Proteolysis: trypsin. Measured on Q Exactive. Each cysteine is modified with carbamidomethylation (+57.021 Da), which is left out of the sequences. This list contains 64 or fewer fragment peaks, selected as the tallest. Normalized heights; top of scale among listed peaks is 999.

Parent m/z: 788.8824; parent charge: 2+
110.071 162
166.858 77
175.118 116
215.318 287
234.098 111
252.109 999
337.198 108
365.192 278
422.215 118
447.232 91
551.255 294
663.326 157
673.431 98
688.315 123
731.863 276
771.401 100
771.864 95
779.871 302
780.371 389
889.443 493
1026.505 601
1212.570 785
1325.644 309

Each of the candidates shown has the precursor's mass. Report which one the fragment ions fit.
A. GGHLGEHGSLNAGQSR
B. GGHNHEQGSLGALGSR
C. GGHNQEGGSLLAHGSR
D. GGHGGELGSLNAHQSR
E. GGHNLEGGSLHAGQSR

Result: A, GGHLGEHGSLNAGQSR.

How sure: 99%
Ions assigned: b3 at 252.109, y12 at 1212.570, y10 at 1026.505, y9 at 889.443, parent-NH3²⁺ at 780.371, y13 at 1325.644, parent-H2O²⁺ at 779.871, b6 at 551.255, b4 at 365.192, y14²⁺ at 731.863, imm(H) at 110.071, y13²⁺ at 663.326, b7 at 688.315, b5 at 422.215, y1 at 175.118, b3-H2O at 234.098, a4 at 337.198, y4 at 447.232